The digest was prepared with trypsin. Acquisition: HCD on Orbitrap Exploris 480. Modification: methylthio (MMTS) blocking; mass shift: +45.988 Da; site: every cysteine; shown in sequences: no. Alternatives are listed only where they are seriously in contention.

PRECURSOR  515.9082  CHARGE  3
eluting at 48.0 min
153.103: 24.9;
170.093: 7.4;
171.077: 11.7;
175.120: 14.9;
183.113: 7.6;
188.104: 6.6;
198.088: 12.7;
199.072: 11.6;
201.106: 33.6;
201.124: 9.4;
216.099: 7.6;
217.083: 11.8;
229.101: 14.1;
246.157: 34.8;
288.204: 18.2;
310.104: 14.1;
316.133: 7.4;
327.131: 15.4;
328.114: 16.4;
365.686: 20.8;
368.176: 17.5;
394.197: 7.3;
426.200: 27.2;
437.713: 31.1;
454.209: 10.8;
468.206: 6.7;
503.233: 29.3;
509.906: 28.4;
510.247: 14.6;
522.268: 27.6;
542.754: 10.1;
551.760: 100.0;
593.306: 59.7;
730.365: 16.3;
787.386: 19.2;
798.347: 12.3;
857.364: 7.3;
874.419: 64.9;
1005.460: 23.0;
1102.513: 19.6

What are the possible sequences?
QSEVPMSGHAFEAR
ID confidence: high, 99%

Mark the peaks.
  175.12 y1
  188.10 y3++
  198.09 b2-H2O
  199.07 b2-NH3
  201.11 PM-CO internal
  216.10 b2
  217.08 SE internal
  229.10 PM internal
  246.16 y2
  316.13 PMS internal
  327.13 b3-H2O
  328.11 b3-NH3
  365.69 y6++
  394.20 y7++
  426.20 b4-H2O
  437.71 y8++
  468.21 b9-H2O++
  503.23 y9++
  509.91 prec-H2O+++
  522.27 y4
  542.75 y10-H2O++
  551.76 y10++
  593.31 y5
  730.37 y6
  787.39 y7
  798.35 b8-H2O
  874.42 y8
  1005.46 y9
  1102.51 y10

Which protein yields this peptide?
Methylcrotonoyl-CoA carboxylase subunit alpha, mitochondrial (MCCA, Q42523), residues 362 to 375 (other genes whose proteins hold it: 2).

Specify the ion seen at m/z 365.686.
m/z 365.686, ion y6++, the last 6 residues (HAFEAR), charge 2+.